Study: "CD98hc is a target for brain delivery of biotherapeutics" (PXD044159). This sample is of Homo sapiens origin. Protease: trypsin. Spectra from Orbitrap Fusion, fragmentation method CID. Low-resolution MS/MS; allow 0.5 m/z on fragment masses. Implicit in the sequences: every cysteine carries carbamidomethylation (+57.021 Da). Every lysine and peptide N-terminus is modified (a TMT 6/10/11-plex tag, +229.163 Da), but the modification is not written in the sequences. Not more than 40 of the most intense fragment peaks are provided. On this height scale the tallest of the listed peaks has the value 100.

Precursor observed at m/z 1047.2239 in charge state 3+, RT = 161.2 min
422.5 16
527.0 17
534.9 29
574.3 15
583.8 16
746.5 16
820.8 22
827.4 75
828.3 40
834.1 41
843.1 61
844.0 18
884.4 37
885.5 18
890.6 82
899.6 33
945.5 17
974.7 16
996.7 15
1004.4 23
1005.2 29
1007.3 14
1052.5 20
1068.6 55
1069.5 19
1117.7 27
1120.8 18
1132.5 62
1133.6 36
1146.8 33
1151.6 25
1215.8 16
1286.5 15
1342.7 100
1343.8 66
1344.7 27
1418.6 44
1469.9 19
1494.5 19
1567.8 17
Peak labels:
m/z 574.3: y3+ +VVK
m/z 1132.5: y8+
m/z 1342.7: y10+ +PL
m/z 945.5: b7+
m/z 1286.5: b10+ +PMI
m/z 843.1: b13++ +CHT
m/z 899.6: b14++ +L
m/z 1004.4: b16++ +PL
m/z 1117.7: b18++ +PE
m/z 834.1: b13-H2O++
m/z 890.6: b14-H2O++
m/z 1133.6: y8+ isotope
m/z 1343.8: y10+ isotope
Rank 1: EGLAESEPMICHTLPLPEGFQVVK - 0.90
Precursor mass error: -0.0 ppm
Intensity explained: 46%
Cleavages seen: 7 of 23
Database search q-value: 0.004
Protein: Transcriptional repressor CTCF (CTCF, P49711)
Residues: 145-168
Protein's organism: Homo sapiens
Order not fixed by the main ion series: E1-E7, P8-I10, C11-T13, P15-L16, P17-E18, G19-Q21, V22-K24